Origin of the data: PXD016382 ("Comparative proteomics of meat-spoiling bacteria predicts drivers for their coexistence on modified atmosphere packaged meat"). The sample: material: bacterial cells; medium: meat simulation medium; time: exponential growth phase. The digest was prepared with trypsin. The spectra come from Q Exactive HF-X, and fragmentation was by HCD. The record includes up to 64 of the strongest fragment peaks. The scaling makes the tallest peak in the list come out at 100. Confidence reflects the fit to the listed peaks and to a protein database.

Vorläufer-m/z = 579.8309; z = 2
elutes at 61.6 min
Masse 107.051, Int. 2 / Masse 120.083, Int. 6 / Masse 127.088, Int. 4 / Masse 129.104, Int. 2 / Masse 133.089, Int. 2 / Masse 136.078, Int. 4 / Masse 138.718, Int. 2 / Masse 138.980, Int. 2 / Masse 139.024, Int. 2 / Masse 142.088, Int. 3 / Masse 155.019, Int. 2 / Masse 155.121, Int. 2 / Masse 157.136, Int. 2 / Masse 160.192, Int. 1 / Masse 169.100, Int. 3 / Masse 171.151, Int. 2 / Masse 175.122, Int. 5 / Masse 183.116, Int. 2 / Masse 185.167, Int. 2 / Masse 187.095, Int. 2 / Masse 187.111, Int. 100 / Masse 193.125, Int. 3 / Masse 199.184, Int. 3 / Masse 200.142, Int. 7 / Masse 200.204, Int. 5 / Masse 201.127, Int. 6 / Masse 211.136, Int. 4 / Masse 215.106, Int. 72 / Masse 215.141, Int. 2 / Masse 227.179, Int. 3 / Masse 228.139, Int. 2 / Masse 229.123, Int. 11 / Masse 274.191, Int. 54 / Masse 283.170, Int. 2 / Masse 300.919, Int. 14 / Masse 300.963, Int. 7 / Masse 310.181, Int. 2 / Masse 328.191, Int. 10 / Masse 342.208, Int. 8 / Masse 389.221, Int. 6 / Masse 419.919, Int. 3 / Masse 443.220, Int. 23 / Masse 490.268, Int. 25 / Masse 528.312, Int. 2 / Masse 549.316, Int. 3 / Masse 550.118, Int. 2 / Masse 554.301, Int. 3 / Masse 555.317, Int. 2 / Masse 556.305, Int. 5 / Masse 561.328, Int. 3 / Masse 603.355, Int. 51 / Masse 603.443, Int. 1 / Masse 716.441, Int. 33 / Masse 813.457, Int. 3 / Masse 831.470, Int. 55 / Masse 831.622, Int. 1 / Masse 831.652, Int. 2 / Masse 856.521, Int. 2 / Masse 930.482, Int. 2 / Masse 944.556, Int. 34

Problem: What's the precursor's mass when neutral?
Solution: Applying (m/z − 1.00728) × 2 yields 1157.647 Da.

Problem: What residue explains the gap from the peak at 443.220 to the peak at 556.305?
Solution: The two peaks differ by 113.085; this matches leucine or isoleucine (L/I), residue mass 113.084.

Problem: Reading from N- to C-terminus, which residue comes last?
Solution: R = arginine.

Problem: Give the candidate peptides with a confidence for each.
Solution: DVLDILTDVR
Estimated probability: 99%

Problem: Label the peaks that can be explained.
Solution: y1 = 175.122; y2 = 274.191; y3 = 389.221; y4 = 490.268; y5 = 603.355; y6 = 716.441; y7 = 831.470; y8 = 944.556; b2 = 215.106; b3 = 328.191; b4 = 443.220; b5 = 556.305; y7-H2O = 813.457; b3-H2O = 310.181; a2 = 187.111; a5 = 528.312; int(IL-CO) = 199.184; int(LD-CO) = 201.127; int(LT) = 215.141; int(IL) = 227.179; int(LD) = 229.123; int(LDI) = 342.208

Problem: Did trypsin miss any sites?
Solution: Missed cleavages: none.

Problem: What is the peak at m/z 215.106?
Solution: m/z 215.106 is labelled b2, which refers to the first 2 residues (DV), charge 1+.

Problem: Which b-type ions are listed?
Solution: b2, b3, b4 and b5.